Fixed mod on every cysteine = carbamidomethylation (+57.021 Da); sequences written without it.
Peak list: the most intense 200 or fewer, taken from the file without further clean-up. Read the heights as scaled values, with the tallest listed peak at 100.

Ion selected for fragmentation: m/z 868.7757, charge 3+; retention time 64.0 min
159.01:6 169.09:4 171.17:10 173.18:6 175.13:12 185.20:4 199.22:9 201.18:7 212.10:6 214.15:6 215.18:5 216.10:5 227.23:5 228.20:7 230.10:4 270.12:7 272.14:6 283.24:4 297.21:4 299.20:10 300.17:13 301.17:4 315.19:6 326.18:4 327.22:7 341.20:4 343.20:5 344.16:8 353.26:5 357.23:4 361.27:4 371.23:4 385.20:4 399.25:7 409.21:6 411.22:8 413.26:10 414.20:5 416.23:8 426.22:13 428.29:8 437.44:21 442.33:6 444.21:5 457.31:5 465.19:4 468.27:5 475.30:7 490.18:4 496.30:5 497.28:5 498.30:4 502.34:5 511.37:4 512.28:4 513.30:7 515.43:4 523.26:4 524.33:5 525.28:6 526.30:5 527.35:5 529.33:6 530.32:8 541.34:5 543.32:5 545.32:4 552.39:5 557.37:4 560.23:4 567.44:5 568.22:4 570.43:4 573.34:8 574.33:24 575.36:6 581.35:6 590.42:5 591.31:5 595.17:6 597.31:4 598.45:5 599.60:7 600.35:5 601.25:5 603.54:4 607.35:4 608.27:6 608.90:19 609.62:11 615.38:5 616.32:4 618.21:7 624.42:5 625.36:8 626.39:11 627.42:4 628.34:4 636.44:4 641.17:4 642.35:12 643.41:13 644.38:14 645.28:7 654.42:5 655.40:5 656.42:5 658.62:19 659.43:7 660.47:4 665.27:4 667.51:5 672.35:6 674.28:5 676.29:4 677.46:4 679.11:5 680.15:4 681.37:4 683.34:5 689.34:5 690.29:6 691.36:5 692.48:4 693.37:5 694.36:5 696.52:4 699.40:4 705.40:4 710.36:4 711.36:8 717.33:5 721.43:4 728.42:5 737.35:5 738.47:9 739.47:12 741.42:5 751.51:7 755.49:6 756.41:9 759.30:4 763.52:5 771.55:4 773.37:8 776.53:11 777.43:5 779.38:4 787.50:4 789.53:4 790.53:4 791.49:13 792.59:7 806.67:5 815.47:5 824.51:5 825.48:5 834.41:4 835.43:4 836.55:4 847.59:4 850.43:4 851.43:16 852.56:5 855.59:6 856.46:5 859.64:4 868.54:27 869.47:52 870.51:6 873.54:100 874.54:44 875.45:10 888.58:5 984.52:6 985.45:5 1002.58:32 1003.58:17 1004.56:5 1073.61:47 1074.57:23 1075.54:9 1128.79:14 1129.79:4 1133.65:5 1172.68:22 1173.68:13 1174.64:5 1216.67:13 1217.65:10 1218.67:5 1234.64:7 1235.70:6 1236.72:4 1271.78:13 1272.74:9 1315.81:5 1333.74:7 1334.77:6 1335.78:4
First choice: VGGLSTEFPNMTVVVAEPSDVNSVR - 99%
Modified residues: none
Chemical formula: C112H182N30O39S
Theoretical neutral mass: 2603.2901 Da
Error: +5.8 ppm
Explained intensity: 36%
Cleavages seen: 17 of 24
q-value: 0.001
Neutral mass: 2603.305 Da
Peak annotations: 175.13 y1, 214.15 b3, 327.22 b4, 361.27 y3, 437.44 y8++, 475.30 y4, 515.43 b6, 574.33 y5, 575.36 y5 M+1, 608.90 b12-H2O++, 626.39 b7-H2O, 627.42 b7-H2O M+1, 644.38 b7, 645.28 b7 M+1, 658.62 b13-H2O++, 776.53 y7, 777.43 y7 M+1, 791.49 b8, 792.59 b8 M+1, 873.54 y8, 874.54 y8 M+1, 888.58 b9, 1002.58 y9 or b10, 1073.61 y10, 1074.57 y10 M+1, 1133.65 b11, 1172.68 y11, 1173.68 y11 M+1, 1216.67 b12-H2O, 1217.65 b12-H2O M+1, 1234.64 b12, 1235.70 b12 M+1, 1271.78 y12, 1272.74 y12 M+1, 1333.74 b13, 1334.77 b13 M+1

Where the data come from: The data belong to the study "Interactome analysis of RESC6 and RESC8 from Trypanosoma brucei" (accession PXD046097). Material from Trypanosoma brucei was analysed. Sample conditions: strain: procyclic form 29-13; material: mitochondrial extract; extract: streptavidin pulldown of biotinylated proteins; genotype: RESC8-TurboID, RESC14 RNAi. The proteins were cleaved with trypsin. How were the spectra acquired? On Orbitrap Fusion Lumos, using HCD. MS2 resolution: low (0.5 m/z tolerance).